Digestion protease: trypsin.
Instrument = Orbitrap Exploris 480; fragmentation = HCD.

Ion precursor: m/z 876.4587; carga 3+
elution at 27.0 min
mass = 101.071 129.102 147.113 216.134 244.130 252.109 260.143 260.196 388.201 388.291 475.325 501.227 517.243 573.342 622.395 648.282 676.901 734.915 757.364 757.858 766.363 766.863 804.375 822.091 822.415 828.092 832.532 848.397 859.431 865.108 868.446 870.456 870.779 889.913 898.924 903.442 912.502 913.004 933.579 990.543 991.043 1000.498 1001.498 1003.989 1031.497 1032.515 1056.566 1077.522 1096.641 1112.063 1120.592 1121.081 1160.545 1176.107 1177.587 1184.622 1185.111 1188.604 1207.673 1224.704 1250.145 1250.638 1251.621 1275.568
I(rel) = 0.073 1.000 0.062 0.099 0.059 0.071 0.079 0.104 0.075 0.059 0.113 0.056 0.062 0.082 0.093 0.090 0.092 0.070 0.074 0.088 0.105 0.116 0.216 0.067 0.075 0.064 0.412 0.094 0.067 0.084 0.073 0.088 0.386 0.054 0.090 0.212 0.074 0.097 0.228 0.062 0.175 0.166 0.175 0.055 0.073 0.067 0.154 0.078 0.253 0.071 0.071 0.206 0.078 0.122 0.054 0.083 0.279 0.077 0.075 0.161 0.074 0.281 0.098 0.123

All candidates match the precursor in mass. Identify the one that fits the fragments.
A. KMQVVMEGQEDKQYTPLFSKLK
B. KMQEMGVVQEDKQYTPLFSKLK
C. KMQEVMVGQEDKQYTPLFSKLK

The answer is KMQEMGVVQEDKQYTPLFSKLK, option B. The number of matched b and y ions is 20 for A, 25 for B and 21 for C.

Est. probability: 0.99
Labelled peaks: imm(Q) (101.07); y1-H2O+ (129.10); y1+ (147.11); internal-SK (216.13); internal-DK (244.13); b2+ (260.14); y2+ (260.20); b3+ (388.20); y3+ (388.29); y4+ (475.33); internal-QEDK (501.23); b4+ (517.24); internal-PLFSK (573.34); y5+ (622.40); b5+ (648.28); y11++ (676.90); b13-H2O++ (757.36); b13-NH3++ (757.86); b13++ (766.36); b13++ iso1 (766.86); b7+ (804.38); y7+ (832.53); precursor-H2O+++ (870.46); precursor-NH3+++ (870.78); b15-NH3++ (889.91); b8+ (903.44); y15++ (912.50); y15++ iso1 (913.00); y8+ (933.58); y17++ (990.54); b9+ (1031.50); y9+ (1096.64); y19-NH3++ (1112.06); y19++ (1120.59); b10+ (1160.55); y20-NH3++ (1176.11); y20++ (1184.62); y10-NH3+ (1207.67); y10+ (1224.70); y21++ (1250.15); b11+ (1275.57)